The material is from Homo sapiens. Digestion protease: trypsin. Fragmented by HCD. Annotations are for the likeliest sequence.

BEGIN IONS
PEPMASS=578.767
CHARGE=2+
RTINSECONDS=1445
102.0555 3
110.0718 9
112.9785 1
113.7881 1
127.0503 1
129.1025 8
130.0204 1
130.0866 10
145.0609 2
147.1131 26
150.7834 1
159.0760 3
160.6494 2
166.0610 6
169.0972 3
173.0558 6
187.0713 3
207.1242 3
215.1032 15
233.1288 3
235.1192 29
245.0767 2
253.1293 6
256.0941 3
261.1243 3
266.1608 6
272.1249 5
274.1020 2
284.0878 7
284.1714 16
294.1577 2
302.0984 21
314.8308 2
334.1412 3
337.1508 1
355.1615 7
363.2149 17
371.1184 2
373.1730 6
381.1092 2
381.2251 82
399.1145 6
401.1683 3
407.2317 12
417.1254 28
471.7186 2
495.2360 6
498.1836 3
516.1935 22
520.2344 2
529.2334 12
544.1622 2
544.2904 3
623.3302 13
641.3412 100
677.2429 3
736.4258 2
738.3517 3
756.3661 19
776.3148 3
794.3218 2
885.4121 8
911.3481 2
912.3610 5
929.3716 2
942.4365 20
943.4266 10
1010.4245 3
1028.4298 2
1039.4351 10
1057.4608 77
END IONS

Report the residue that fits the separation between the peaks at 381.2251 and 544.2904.
For a gap of 163.0653, the match is tyrosine (Y), with residue mass 163.0633.

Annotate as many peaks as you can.
147.1131: y(1), 284.1714: y(2), 381.2251: y(3), 544.2904: y(4), 641.3412: y(5), 756.3661: y(6), 885.4121: y(7), 942.4365: y(8), 471.7186: y(8)^2, 1057.4608: y(9), 529.2334: y(9)^2, 215.1032: b(2), 272.1249: b(3), 401.1683: b(4), 516.1935: b(5), 776.3148: b(7), 1010.4245: b(9), 129.1025: y(1)-H2O, 130.0866: y(1)-NH3, 266.1608: y(2)-H2O, 363.2149: y(3)-H2O, 738.3517: y(6)-H2O, 498.1836: b(5)-H2O, 373.1730: a(4), 145.0609: int N[+0.9840]G-CO, 159.0760: int GE-CO, 173.0558: int N[+0.9840]G, 187.0713: int GE, 207.1242: int PH-CO, 233.1288: int PY-CO, 235.1192: int PH, 245.0767: int ED, 261.1243: int PY, 284.0878: int N[+0.9840]GE-H2O, 302.0984: int N[+0.9840]GE, 417.1254: int N[+0.9840]GED, 495.2360: int PYPH, 102.0555: Imm-E, 110.0718: Imm-H

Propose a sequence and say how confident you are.
* VN[+0.9840]GEDPYPHK (99%)

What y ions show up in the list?
y1, y2, y3, y4, y5, y6, y7, y8 and y9.